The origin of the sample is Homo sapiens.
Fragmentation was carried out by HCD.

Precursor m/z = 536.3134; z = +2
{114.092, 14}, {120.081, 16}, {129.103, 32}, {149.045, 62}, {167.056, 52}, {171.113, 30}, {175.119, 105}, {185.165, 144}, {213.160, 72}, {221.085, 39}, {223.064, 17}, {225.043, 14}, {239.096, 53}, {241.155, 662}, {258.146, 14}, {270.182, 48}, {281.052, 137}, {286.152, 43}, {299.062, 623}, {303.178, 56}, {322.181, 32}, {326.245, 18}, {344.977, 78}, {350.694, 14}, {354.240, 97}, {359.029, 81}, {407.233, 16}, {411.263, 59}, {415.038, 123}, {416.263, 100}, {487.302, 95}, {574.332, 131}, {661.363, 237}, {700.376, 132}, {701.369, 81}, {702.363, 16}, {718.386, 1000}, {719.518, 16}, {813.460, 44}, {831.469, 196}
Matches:
  [+42.0106]-VVLGSSALQR | 0.99
Mods: acetylation on the N-terminus; Chemical formula: C46H82N14O15; Precursor error: +3.6 ppm; Matched intensity: 67%; Backbone bonds with an ion: 8 of 9; Protein: NADH-ubiquinone oxidoreductase 75 kDa subunit, mitochondrial (NDUFS1, P28331); Taxon: Homo sapiens; Residues the ladder does not order: V1-V2
Annotation: 114.09 (a1), 171.11 (internal LG), 175.12 (y1), 213.16 (a2), 241.16 (b2), 258.15 (internal LGS), 270.18 (internal VLG), 286.15 (y2-NH3), 303.18 (y2), 322.18 (y6-H2O 2+), 326.25 (a3), 350.69 (y7-H2O 2+), 354.24 (b3), 407.23 (y8-H2O 2+), 411.26 (b4), 416.26 (y3), 487.30 (y4), 574.33 (y5), 661.36 (y6), 700.38 (y7-H2O), 718.39 (y7), 813.46 (y8-H2O), 831.47 (y8)